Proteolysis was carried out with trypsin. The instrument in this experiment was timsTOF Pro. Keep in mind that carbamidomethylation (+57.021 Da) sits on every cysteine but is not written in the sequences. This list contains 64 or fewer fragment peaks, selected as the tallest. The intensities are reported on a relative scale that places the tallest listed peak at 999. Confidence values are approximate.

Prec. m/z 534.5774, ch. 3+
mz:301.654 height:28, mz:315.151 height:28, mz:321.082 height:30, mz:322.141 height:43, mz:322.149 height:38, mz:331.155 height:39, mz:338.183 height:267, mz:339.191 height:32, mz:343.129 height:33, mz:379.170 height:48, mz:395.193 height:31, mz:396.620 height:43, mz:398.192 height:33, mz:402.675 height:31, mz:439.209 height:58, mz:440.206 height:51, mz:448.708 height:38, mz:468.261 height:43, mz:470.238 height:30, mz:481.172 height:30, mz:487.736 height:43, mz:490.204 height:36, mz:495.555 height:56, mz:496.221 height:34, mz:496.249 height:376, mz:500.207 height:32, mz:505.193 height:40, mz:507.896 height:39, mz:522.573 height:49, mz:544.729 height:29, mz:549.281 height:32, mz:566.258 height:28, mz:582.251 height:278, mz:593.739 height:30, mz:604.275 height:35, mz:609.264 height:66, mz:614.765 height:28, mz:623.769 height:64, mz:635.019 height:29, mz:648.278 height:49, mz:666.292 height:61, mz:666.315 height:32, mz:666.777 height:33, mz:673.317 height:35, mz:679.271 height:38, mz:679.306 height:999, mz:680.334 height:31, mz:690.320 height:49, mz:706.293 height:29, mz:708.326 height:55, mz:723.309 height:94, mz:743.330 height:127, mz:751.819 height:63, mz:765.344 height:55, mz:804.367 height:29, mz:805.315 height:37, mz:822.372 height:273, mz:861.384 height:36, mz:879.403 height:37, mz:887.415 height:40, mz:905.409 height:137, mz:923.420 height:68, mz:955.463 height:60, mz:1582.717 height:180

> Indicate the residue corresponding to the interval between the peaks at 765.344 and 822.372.
Gap: 57.028 | Match: glycine (G) | Residue mass: 57.021

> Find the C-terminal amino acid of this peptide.
R = arginine.

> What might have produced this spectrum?
VGTHTPN[Deamidated]GGTPEDYR, high, 98%

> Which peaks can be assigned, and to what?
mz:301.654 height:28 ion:unknown, mz:315.151 height:28 ion:unknown, mz:321.082 height:30 ion:unknown, mz:322.141 height:43 ion:unknown, mz:322.149 height:38 ion:unknown, mz:331.155 height:39 ion:y5-H2O++, mz:338.183 height:267 ion:y2, mz:339.191 height:32 ion:unknown, mz:343.129 height:33 ion:unknown, mz:379.170 height:48 ion:unknown, mz:395.193 height:31 ion:unknown, mz:396.620 height:43 ion:unknown, mz:398.192 height:33 ion:unknown, mz:402.675 height:31 ion:unknown, mz:439.209 height:58 ion:unknown, mz:440.206 height:51 ion:unknown, mz:448.708 height:38 ion:unknown, mz:468.261 height:43 ion:unknown, mz:470.238 height:30 ion:unknown, mz:481.172 height:30 ion:unknown, mz:487.736 height:43 ion:unknown, mz:490.204 height:36 ion:unknown, mz:495.555 height:56 ion:unknown, mz:496.221 height:34 ion:unknown, mz:496.249 height:376 ion:b5, mz:500.207 height:32 ion:unknown, mz:505.193 height:40 ion:internal PEDY, mz:507.896 height:39 ion:unknown, mz:522.573 height:49 ion:unknown, mz:544.729 height:29 ion:y10-H2O++, mz:549.281 height:32 ion:unknown, mz:566.258 height:28 ion:b12-H2O++, mz:582.251 height:278 ion:y4, mz:593.739 height:30 ion:unknown, mz:604.275 height:35 ion:y11++, mz:609.264 height:66 ion:unknown, mz:614.765 height:28 ion:unknown, mz:623.769 height:64 ion:b13-H2O++, mz:635.019 height:29 ion:unknown, mz:648.278 height:49 ion:unknown, mz:666.292 height:61 ion:unknown, mz:666.315 height:32 ion:unknown, mz:666.777 height:33 ion:unknown, mz:673.317 height:35 ion:unknown, mz:679.271 height:38 ion:unknown, mz:679.306 height:999 ion:y5, mz:680.334 height:31 ion:a7, mz:690.320 height:49 ion:b7-H2O, mz:706.293 height:29 ion:unknown, mz:708.326 height:55 ion:b7, mz:723.309 height:94 ion:y13++, mz:743.330 height:127 ion:y14-NH3++, mz:751.819 height:63 ion:y14++, mz:765.344 height:55 ion:b8, mz:804.367 height:29 ion:b9-H2O, mz:805.315 height:37 ion:unknown, mz:822.372 height:273 ion:b9, mz:861.384 height:36 ion:unknown, mz:879.403 height:37 ion:unknown, mz:887.415 height:40 ion:unknown, mz:905.409 height:137 ion:b10-H2O, mz:923.420 height:68 ion:b10, mz:955.463 height:60 ion:unknown, mz:1582.717 height:180 ion:unknown

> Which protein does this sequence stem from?
CRP-family transcription regulator (CCNA_01478, A0A0H3C6P7), residues 11 to 25.